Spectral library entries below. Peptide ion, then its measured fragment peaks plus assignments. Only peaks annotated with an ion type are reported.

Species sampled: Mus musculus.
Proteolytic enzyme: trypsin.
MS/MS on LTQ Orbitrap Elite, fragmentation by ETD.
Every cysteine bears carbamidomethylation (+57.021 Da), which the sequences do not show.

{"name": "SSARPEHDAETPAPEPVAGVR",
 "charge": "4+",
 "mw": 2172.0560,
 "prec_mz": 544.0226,
 "msms": [[159.10, 471, "z1+"], [175.12, 98, "y1+"], [258.17, 89, "z2+"], [263.14, 316, "c3+"], [315.19, 76, "z3+"], [386.23, 519, "z4+"], [391.70, 551, "c7++"], [402.25, 180, "y4+"], [449.21, 163, "c8++"], [484.73, 75, "c9++"], [516.29, 102, "c5+"], [549.25, 317, "c10++"], [645.33, 342, "c6+"], [648.30, 108, "c12++"], [648.81, 130, "c12++ isotope"], [690.68, 126, "z20+++"], [696.85, 89, "z14++"], [732.35, 349, "c14++"], [732.85, 355, "c14++ isotope"], [765.38, 281, "z15++"], [782.39, 204, "c7+"], [829.90, 102, "z16++"], [845.40, 77, "c16++"], [879.48, 122, "z9+"], [894.93, 394, "c17++"], [895.43, 512, "c17++ isotope"], [897.42, 75, "c8+"], [930.45, 75, "c18++"], [956.48, 240, "z18++"], [956.98, 453, "z18++ isotope"], [958.97, 82, "c19++"], [992.00, 70, "z19++"], [992.51, 161, "z19++ isotope"], [1008.49, 699, "c20++"], [1009.00, 1000, "c20++ isotope"], [1097.50, 90, "c10+"], [1277.66, 105, "z13+"], [1392.68, 275, "z14+"]]}
Confidence in the match: confident

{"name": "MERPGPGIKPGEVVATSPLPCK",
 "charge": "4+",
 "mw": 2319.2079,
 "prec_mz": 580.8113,
 "msms": [[147.11, 84, "y1+"], [278.12, 1000, "c2+"], [501.27, 332, "z4+"], [531.27, 240, "c4+"], [569.31, 263, "c11++"], [633.84, 322, "c12++"], [683.37, 187, "c13++"], [685.35, 83, "c6+"], [732.91, 499, "c14++"], [733.90, 794, "z14++"], [742.37, 186, "c7+"], [786.41, 357, "z7+"], [790.44, 84, "z15++"], [855.45, 596, "c8+"], [857.44, 462, "z8+"], [895.98, 92, "z18++"], [896.48, 121, "z18++ isotope"], [910.98, 250, "c18++"], [911.49, 323, "c18++ isotope"], [956.50, 168, "z9+"], [1016.06, 142, "c20++"], [1022.56, 709, "z20++"], [1055.57, 205, "z10+"], [1071.60, 118, "y10+"], [1096.07, 273, "c21++"], [1184.61, 216, "z11+"], [1466.80, 159, "z14+"]]}
Confidence in the match: confident

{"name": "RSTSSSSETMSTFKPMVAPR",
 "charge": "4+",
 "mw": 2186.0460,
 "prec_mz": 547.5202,
 "msms": [[159.10, 259, "z1+"], [174.14, 529, "c1+"], [175.12, 86, "y1+"], [261.17, 226, "c2+"], [327.19, 282, "z3+"], [362.22, 647, "c3+"], [391.73, 627, "z7++"], [426.26, 249, "z4+"], [449.25, 1000, "c4+"], [465.26, 80, "z8++"], [515.78, 249, "z9++"], [536.28, 441, "c5+"], [557.30, 278, "z5+"], [559.31, 292, "z10++"], [623.31, 189, "c6+"], [624.82, 332, "z11++"], [675.35, 683, "z12++"], [703.82, 522, "c13++"], [739.87, 223, "z13++"], [782.45, 507, "z7+"], [783.46, 710, "z7+H+"], [816.39, 283, "c15++"], [826.90, 236, "z15++"], [839.39, 871, "c8+"], [870.42, 519, "z16++"], [881.91, 196, "c16++"], [913.93, 364, "z17++"], [931.44, 205, "c17++"], [940.44, 405, "c9+"], [964.45, 119, "z18++"], [1007.97, 319, "z19++"], [1015.49, 368, "c19++"], [1118.61, 107, "z10+H+"], [1158.50, 241, "c11+"], [1249.64, 143, "z11+H+"], [1259.56, 106, "c12+"], [1350.69, 274, "z12+H+"], [1406.63, 755, "c13+"], [1479.74, 121, "z13+H+"], [1653.81, 80, "z15+H+"], [1740.84, 261, "z16+H+"], [1827.88, 168, "z17+H+"]]}
Confidence in the match: confident

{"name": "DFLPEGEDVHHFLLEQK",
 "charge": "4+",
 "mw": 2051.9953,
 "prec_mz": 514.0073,
 "msms": [[147.11, 119, "y1+"], [259.15, 648, "z2+"], [275.17, 114, "y2+"], [280.13, 409, "c2+"], [388.20, 496, "z3+"], [449.75, 781, "z7++"], [490.27, 135, "c4+"], [501.28, 374, "z4+"], [518.28, 576, "z8++"], [578.77, 111, "c10++"], [614.37, 363, "z5+"], [619.31, 229, "c5+"], [625.33, 917, "z10++"], [647.30, 772, "c11++"], [689.85, 169, "z11++"], [690.35, 182, "z11++ isotope"], [718.36, 248, "z12++"], [720.84, 418, "c12++"], [761.44, 742, "z6+"], [777.37, 227, "c13++"], [777.88, 333, "c13++ isotope"], [805.38, 905, "c7+"], [833.92, 213, "c14++"], [834.42, 425, "c14++ isotope"], [887.95, 213, "z15++"], [888.46, 435, "z15++ isotope"], [898.45, 635, "c15++"], [962.47, 586, "c16++"], [962.97, 1000, "c16++ isotope"], [1036.56, 140, "z8+H+"], [1156.54, 538, "c10+"], [1250.65, 453, "z10+H+"]]}
Confidence in the match: confident